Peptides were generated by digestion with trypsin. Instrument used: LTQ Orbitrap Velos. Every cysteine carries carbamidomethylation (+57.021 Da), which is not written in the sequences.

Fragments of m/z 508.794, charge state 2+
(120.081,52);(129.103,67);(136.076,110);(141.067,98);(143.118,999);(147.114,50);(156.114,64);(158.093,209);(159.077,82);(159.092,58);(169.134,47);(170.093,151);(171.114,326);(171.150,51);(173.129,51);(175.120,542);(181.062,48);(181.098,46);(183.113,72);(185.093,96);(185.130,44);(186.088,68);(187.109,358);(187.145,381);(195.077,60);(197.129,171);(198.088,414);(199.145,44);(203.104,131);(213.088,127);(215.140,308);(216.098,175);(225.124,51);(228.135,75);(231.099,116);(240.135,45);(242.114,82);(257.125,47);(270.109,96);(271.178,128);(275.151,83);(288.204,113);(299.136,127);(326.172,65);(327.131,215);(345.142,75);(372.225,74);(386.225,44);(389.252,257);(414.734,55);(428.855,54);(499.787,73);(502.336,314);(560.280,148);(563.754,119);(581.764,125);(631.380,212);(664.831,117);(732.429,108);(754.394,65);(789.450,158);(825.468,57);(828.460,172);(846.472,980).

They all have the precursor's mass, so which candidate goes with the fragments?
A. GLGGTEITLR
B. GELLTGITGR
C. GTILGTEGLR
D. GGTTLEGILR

Option: A; peptide: GLGGTEITLR.

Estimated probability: 0.99
Peak labels:
141.067: int. GT-H2O
143.118: a2
158.093: y1-NH3
159.077: int. GT
171.114: b2
175.120: y1
187.145: int. IT-CO
197.129: int. IT-H2O
198.088: int. GGT-H2O
203.104: int. TE-CO
213.088: int. TE-H2O
215.140: int. IT
216.098: int. GGT
228.135: b3
231.099: int. TE
271.178: y2-NH3
288.204: y2
345.142: int. GGTE
372.225: y3-NH3
386.225: y7-H2O^2+
389.252: y3
414.734: y8-H2O^2+
499.787: precursor-H2O^2+
502.336: y4
631.380: y5
732.429: y6
789.450: y7
828.460: y8-H2O
846.472: y8